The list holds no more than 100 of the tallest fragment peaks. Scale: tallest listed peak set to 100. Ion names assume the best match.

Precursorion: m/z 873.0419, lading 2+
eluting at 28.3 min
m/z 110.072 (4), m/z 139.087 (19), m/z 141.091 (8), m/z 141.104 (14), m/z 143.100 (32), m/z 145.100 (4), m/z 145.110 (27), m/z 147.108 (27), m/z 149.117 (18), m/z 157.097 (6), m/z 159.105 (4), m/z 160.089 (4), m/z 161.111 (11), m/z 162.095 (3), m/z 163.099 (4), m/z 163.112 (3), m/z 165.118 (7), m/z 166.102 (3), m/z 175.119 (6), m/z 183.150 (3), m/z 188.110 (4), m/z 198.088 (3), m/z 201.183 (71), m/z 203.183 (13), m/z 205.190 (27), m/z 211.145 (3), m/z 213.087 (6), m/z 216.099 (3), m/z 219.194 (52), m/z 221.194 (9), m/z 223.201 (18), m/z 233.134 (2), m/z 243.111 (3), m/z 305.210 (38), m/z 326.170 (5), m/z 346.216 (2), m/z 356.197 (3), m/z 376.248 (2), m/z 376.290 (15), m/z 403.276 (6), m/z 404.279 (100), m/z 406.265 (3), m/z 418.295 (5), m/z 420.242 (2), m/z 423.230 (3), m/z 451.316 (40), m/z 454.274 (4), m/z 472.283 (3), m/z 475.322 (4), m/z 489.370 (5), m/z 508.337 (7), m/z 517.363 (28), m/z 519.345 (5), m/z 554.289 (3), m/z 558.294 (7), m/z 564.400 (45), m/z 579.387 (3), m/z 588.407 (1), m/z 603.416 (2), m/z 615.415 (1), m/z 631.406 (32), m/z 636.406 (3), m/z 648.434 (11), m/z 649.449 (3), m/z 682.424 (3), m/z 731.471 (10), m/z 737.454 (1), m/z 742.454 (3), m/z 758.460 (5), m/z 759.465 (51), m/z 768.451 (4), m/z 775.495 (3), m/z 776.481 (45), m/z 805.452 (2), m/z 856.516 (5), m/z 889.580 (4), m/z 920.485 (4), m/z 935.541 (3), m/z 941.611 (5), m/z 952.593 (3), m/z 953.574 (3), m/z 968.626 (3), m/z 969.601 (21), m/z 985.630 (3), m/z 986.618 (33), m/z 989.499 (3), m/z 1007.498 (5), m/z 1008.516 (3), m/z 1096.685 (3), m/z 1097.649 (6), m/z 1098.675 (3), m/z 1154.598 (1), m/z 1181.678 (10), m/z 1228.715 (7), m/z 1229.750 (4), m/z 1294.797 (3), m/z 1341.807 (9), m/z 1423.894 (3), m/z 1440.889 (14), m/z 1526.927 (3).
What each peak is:
y1 +K[+304.2054]	451.316
y2 +L	564.400
y4 +PD	776.481
y6 +PL	986.618
y8 +NQ	1228.715
y9 +L	1341.807
b1 +[+304.2054]-V	404.279
b2 +L	517.363
b3 +N	631.406
b4 +Q	759.465
b5 +P	856.516
b6 +L	969.601
b8 +PD	1181.678
y7-NH3	1097.649
a2	489.370
a3	603.416
a4	731.471
a6	941.611
internal PL-CO	183.150
internal PL	211.145
internal PD	213.087
internal LPD	326.170
intact tag	305.210
Top hit: [+304.2054]-VLNQPLPDLK[+304.2054]
Probability correct: 0.99
Modifications: an iTRAQ 8-plex tag on the N-terminus and an iTRAQ 8-plex tag on K10; Formula: C66[13C]14H137N19[15N]2O21; Precursor error: -0.9 ppm; Share of listed intensity explained: 46%; Bonds covered: 8 of 9; Species: Acanthochromis polyacanthus; Measured neutral mass: 1744.069 Da; Residues whose order the peaks leave open: P7-D8

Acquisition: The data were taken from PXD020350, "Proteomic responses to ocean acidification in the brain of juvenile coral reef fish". Sample species: Acanthochromis polyacanthus. The study examines how elevated CO2 (short-term, long-term developmental and inter-generational exposure) affects the brain proteome of 5-week-old juvenile spiny damselfish whose parents were either behaviourally sensitive or tolerant to elevated CO2. Pools of three brains per treatment and parental phenotype were labelled with iTRAQ 8-plex, giving two experiments (two family lines) each mixing four CO2 treatments for two parental phenotypes. Sample details: material: whole brain; time: juvenile, 5 weeks old; extract: protein, tryptic peptides, SCX fractionated; mixed channels: control and elevated CO2 (short-term, long-term, inter-generational) for sensitive and tolerant parental phenotypes. The sample was digested using trypsin. Instrument = Q Exactive HF.